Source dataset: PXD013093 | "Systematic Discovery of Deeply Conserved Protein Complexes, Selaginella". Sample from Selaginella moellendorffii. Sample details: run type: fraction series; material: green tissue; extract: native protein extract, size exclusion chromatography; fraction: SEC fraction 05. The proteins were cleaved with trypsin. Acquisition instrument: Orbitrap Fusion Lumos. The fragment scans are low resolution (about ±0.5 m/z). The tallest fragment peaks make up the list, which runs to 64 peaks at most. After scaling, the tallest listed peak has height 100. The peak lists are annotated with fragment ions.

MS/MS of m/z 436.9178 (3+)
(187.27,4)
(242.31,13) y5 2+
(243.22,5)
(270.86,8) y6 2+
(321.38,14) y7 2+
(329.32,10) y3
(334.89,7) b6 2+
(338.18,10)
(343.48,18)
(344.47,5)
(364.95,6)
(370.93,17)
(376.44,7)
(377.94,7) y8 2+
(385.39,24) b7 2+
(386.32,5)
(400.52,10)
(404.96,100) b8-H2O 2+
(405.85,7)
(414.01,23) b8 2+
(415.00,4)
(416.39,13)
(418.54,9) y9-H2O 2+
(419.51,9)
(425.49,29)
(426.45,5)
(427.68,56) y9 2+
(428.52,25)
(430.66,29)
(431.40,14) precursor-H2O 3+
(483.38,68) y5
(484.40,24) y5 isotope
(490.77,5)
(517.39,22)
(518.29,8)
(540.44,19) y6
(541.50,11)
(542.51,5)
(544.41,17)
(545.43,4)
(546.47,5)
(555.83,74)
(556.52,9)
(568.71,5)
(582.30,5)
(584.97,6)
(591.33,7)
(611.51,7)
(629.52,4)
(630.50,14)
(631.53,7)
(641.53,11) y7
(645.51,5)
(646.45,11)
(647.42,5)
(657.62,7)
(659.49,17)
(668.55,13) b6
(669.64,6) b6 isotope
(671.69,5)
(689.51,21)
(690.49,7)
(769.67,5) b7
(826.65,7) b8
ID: RAEVVITGPGPGR
Confidence: near certain
Lower-ranked matches: none
Mods: none | Elemental formula: C56H97N19O17 | Calculated monoisotopic mass: 1307.7310 Da | Error: +0.4 ppm | Share of listed intensity explained: 47% | Species: Selaginella moellendorffii